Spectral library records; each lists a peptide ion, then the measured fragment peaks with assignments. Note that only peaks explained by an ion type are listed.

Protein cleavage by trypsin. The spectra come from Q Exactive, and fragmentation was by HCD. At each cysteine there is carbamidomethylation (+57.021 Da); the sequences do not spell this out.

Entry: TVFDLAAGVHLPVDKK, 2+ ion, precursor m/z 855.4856
- 173.129=999 = a(2)
- 586.357=807 = y(5)
- 201.124=791 = b(2)
- 129.103=560 = y(1)-H2O
- 275.208=513 = y(2)
- 147.114=406 = y(1)
- 120.081=369 = immonium F
- 110.072=230 = immonium H
- 1063.626=165 = y(10)
- 1134.652=157 = y(11)
- 699.441=149 = y(6)
- 440.251=134 = internal-PVDK
- 130.086=125 = y(1)-NH3
Estimated confidence: confident, 99%